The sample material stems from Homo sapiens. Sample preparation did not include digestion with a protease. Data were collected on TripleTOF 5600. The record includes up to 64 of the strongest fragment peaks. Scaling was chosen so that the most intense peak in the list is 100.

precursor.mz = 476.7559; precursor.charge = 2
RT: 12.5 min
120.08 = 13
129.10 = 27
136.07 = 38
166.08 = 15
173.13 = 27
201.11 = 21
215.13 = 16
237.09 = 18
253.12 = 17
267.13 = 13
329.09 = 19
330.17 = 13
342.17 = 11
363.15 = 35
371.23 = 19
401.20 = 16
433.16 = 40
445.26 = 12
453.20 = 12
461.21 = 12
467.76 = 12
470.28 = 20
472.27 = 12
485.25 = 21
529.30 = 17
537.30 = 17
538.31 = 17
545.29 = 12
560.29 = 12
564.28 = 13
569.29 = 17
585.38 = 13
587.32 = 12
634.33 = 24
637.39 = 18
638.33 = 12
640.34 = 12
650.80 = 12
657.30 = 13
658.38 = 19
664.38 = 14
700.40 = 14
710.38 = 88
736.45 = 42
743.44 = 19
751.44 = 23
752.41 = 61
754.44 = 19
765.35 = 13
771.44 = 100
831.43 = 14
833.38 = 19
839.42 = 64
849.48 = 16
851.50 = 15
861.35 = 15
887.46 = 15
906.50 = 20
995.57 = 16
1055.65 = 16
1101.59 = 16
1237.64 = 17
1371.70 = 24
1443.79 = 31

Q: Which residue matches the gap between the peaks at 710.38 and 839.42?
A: The interval measures 129.04 and matches glutamate (E), residue mass 129.04.

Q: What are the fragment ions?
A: [(253.12, "y2"), (710.38, "y6"), (839.42, "y7"), (371.23, "b3"), (585.38, "b5"), (700.40, "b6"), (771.44, "b7"), (564.28, "y5-H2O"), (743.44, "a7"), (467.76, "p-H2O²⁺"), (330.17, "int. ITD")]

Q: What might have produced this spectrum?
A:
1) LEKITDAY - fairly high

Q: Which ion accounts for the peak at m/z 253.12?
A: You are looking at y2 at m/z 253.12, which corresponds to the last 2 residues (AY), charge 1+.

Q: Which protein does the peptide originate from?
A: Pre-mRNA-processing-splicing factor 8 (PRPF8, Q6P2Q9), residues 914 to 921.

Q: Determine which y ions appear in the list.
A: y2, y6 and y7.

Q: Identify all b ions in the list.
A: b3, b5, b6 and b7.